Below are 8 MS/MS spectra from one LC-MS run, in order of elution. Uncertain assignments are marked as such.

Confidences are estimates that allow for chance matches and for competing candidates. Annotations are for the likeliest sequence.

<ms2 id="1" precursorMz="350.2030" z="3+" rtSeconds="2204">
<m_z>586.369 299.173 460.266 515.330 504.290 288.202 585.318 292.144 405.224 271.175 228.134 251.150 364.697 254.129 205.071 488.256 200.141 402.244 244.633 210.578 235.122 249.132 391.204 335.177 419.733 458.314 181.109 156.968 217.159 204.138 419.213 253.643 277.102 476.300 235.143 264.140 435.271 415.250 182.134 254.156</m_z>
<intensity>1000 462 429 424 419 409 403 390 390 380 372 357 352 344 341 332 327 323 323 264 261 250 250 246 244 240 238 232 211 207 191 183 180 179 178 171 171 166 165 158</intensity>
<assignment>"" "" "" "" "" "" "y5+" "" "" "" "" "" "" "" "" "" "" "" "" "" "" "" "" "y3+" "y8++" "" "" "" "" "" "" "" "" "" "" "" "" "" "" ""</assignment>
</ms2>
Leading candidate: LPVGPHIMGK
Assignment confidence: tentative
Could also be: nothing close

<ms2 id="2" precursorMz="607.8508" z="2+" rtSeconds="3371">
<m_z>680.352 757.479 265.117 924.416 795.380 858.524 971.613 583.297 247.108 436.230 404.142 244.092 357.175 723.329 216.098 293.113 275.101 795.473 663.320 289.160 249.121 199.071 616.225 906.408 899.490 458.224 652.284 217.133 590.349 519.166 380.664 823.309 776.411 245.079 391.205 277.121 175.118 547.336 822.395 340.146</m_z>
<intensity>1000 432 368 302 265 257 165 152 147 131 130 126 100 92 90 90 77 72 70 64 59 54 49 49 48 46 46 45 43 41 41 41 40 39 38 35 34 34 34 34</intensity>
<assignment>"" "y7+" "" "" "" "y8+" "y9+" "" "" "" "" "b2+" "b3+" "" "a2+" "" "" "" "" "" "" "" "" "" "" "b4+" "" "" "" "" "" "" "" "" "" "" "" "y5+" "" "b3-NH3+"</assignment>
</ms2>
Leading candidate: NEITPITISVK
Assignment confidence: fair
Could also be: nothing close

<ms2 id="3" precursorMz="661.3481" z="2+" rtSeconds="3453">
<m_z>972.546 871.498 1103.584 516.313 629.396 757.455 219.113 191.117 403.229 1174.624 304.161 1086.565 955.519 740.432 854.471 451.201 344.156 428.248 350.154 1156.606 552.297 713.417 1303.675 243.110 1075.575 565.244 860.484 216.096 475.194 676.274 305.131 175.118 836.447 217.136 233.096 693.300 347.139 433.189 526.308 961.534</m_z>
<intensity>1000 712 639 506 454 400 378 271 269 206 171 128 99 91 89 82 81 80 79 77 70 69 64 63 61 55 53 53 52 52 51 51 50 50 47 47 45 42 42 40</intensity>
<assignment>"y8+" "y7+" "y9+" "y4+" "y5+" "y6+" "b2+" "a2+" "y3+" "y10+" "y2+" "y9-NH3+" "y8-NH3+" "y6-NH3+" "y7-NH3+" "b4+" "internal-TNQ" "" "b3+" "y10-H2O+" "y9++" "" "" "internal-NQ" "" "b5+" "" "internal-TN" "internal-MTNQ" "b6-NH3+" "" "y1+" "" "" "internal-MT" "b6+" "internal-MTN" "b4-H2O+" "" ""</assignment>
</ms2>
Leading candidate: FAMTNQILVER
Assignment confidence: firm
Could also be: nothing close
Calculated monoisotopic mass: 1320.6860 Da | Intensity explained: 92% | Order not shown by the fragments: none

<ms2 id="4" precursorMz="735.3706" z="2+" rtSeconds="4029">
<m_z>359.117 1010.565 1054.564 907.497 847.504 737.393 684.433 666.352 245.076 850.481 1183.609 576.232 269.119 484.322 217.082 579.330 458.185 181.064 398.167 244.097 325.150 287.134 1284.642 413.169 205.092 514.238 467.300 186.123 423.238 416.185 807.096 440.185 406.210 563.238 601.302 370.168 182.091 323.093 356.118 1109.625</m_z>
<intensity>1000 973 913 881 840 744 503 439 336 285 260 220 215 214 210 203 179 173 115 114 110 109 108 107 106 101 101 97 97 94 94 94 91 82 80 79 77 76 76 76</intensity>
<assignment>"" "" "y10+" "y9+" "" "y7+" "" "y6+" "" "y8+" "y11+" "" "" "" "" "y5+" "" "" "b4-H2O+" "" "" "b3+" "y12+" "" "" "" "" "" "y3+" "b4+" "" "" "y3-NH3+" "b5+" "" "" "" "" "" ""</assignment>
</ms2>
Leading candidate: NATEFGLASGVFTR
Assignment confidence: firm
Could also be: nothing close
Calculated monoisotopic mass: 1468.7310 Da | Intensity explained: 41% | Order not shown by the fragments: N1-A2, G10-V11, F12-R14

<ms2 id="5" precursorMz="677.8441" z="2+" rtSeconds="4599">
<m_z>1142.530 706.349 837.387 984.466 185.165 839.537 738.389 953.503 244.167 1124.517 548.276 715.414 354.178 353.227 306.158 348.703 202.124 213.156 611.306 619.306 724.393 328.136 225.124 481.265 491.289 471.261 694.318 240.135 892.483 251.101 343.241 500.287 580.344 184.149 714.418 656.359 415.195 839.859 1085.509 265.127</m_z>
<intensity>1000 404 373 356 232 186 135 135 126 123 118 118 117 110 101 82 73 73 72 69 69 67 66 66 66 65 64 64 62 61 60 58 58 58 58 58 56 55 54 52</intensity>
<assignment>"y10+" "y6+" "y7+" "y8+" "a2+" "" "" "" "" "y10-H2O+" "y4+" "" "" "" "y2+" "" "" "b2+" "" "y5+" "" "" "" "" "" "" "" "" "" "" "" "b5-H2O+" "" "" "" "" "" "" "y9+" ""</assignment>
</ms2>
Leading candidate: LVGTFMSALEMR
Assignment confidence: firm
Could also be: nothing close
Calculated monoisotopic mass: 1353.6785 Da | Intensity explained: 57% | Order not shown by the fragments: L1-V2, L9-E10, M11-R12

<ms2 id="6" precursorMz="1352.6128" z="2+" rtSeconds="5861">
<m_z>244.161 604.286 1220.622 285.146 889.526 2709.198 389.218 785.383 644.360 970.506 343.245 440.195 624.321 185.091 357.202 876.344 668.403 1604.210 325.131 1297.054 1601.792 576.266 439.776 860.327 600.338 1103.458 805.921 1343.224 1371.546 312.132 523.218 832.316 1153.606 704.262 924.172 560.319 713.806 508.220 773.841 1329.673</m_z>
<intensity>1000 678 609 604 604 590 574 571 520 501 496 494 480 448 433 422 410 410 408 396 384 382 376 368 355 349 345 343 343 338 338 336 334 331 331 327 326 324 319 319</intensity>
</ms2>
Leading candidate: no confident match

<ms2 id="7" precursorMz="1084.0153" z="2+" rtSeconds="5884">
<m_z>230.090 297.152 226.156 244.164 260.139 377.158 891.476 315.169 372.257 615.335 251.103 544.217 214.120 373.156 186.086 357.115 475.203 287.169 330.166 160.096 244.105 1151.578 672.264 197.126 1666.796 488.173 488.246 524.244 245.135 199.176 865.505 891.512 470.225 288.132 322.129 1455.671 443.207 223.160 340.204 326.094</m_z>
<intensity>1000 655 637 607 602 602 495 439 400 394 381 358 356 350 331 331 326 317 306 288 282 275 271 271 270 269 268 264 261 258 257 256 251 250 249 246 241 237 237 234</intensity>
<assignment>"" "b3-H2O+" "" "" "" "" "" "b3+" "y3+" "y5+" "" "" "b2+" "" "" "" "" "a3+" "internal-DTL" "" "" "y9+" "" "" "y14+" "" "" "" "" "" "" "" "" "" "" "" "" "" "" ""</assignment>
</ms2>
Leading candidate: [Carbamyl]-GITWGEDTLMEYLENPKK
Assignment confidence: speculative
Could also be: nothing close

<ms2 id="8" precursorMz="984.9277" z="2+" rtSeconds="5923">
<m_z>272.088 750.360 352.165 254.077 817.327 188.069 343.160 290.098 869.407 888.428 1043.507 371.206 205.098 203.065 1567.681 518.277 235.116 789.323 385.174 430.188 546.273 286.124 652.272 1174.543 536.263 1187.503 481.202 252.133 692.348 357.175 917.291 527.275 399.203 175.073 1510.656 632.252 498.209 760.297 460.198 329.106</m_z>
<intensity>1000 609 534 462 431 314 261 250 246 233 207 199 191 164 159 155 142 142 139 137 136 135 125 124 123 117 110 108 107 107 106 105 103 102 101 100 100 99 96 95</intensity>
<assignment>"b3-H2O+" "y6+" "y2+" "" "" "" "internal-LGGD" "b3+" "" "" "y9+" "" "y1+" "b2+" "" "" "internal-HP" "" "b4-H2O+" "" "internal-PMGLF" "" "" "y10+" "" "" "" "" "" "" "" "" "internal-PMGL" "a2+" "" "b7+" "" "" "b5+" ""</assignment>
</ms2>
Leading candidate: DSSLGGDYMGVHPMGLFW
Assignment confidence: firm
Could also be: nothing close
Calculated monoisotopic mass: 1967.8546 Da | Intensity explained: 51% | Order not shown by the fragments: D1-S2, L4-G5, G6-D7, G10-H12, P13-L16

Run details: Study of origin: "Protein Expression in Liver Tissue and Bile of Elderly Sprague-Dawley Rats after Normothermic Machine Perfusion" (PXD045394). Sampled organism(s): Rattus norvegicus. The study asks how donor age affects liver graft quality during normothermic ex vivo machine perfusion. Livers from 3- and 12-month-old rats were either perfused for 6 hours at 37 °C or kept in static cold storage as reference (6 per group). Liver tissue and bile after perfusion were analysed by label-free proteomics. Recorded for this sample: strain: Sprague-Dawley; material: liver tissue. Digestion of the proteins employed trypsin. Note that the instrument was impact II.